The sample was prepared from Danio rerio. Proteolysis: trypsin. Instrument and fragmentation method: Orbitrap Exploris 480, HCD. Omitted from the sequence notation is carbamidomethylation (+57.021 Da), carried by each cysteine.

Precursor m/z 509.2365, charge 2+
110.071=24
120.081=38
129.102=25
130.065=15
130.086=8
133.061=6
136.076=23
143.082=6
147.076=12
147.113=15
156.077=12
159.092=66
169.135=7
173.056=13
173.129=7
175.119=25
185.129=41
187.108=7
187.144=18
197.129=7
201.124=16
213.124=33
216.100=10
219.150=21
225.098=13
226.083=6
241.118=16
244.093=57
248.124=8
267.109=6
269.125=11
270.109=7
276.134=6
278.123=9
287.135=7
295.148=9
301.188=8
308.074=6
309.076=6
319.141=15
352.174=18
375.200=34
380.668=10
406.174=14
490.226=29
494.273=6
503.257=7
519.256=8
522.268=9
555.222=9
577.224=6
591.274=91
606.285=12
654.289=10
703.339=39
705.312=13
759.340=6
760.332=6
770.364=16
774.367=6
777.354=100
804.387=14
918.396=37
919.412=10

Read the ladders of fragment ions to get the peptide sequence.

The precursor has m/z 509.2365 and charge 2+, which gives a neutral mass of 1016.458 Da.

y ladder, read from the C-terminal end, beginning with water plus a proton (19.018):
y2 319.141: +300.123 = a mass that would fit H + Y, or N + W
y3 406.174: +87.033 = S
y4 519.256: +113.082 = L/I
y5 606.285: +87.029 = S
y6 703.339: +97.054 = P
y7 774.367: +71.028 = A
Gap from the last y ion to MH+: 243.10 = a mass that would fit D + Q, or E + N, or G + W

b ions read from the N-terminal end; the starting point is a proton (1.007):
b2 173.056: +172.049 = a mass that would fit D + G
b3 244.093: +71.037 = A

Sequence with mass gaps: (172.049 Da)AAPSLS(300.123 Da). Mass does not tell L from I, so L stands for either.

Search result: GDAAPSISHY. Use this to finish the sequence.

Gap 172.049 -> GD (172.048)
Gap 300.123 -> HY (300.122)
The whole peptide comes to 1016.456 Da, against 1016.458 measured.

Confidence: near certain
Peak identities:
- y2, 319.141
- y3, 406.174
- y4, 519.256
- y5, 606.285
- y6, 703.339
- y6++, 352.174
- y7, 774.367
- b2, 173.056
- b3, 244.093
- b3-H2O, 226.083
- a3, 216.100
- internal PSISH, 522.268
- imm H, 110.071
- imm Y, 136.076